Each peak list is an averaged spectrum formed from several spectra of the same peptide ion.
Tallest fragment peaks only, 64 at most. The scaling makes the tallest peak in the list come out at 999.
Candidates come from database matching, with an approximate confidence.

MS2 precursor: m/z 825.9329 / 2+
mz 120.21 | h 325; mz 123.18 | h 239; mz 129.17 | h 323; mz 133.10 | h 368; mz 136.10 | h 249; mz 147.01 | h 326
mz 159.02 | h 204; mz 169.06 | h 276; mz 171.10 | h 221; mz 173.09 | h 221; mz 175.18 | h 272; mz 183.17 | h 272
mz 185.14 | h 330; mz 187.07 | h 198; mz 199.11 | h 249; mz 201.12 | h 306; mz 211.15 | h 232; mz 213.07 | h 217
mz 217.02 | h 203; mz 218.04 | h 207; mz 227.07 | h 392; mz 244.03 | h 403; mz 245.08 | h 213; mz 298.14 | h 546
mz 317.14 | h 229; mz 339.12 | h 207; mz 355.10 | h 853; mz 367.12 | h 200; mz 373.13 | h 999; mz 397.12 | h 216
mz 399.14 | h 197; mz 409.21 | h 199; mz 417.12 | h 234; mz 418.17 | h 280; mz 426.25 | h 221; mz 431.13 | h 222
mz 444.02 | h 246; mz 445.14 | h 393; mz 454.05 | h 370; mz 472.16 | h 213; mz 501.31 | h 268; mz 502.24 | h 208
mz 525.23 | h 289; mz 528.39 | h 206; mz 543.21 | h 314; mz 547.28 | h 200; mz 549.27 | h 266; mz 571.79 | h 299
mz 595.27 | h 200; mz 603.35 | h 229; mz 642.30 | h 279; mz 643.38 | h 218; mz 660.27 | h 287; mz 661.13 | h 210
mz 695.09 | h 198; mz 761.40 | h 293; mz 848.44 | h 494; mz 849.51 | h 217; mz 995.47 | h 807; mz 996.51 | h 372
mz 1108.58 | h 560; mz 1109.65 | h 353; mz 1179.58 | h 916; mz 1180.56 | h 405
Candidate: EDQVALFSTIETVAK, probability 0.99
Modifications: none
Elemental formula: C73H119N17O26
Calculated mass: 1649.8512 Da
Bond coverage: 13 of 14
Order not fixed by the main ion series: E1-D2
Identified fragments: {"y(1)": 147.01, "y(2)": 218.04, "y(3)": 317.14, "y(4)": 418.17, "y(5)": 547.28, "y(6)": 660.27, "y(7)": 761.40, "y(8)": 848.44, "y(9)": 995.47, "y(10)": 1108.58, "y(11)": 1179.58, "b(2)": 245.08, "b(3)": 373.13, "b(4)": 472.16, "b(5)": 543.21, "y(2)-NH3": 201.12, "y(6)-H2O": 642.30, "b(2)-H2O": 227.07, "b(3)-H2O": 355.10, "b(5)-H2O": 525.23, "a(2)": 217.02, "F immonium": 120.21, "y(8) iso1": 849.51, "y(9) iso1": 996.51, "y(10) iso1": 1109.65, "y(11) iso1": 1180.56}

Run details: The sample material stems from Zea mays. Spectra were acquired by HCD fragmentation. Fragment masses are of low resolution, good to about 0.5 m/z.